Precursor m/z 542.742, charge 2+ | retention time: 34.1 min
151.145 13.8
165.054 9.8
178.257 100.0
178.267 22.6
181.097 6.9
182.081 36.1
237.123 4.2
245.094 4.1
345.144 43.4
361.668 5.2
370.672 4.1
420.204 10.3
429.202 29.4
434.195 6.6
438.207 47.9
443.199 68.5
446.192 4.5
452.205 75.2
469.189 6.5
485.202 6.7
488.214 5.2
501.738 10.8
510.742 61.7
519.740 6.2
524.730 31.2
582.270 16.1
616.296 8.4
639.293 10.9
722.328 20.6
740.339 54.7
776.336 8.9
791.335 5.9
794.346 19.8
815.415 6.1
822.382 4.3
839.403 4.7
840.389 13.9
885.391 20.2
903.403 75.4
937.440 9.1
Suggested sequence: M[+15.9949]PSHLGTYY (prob. 0.99)
Share of listed intensity explained: 62%
Backbone bonds with an ion: 7 of 8
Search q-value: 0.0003
Measured neutral mass: 1083.469 Da
Ions assigned: b2-CH4SO (181.10), y1 (182.08), b2 (245.09), y2 (345.14), b7-H2O++ (361.67), b7++ (370.67), b8-H2O++ (443.20), y3 (446.19), b8++ (452.21), b4 (469.19), y4-H2O (485.20), precursor-CH4SO++ (510.74), b5 (582.27), y5 (616.30), b6 (639.29), b7-H2O (722.33), b7 (740.34), y7-H2O (822.38), b8-CH4SO (839.40), y7 (840.39), b8-H2O (885.39), b8 (903.40), y8 (937.44)

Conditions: Biological source: Homo sapiens. The peptides were not produced by a protease digestion step. Mass spectrometer Orbitrap Fusion Lumos, fragmentation CID.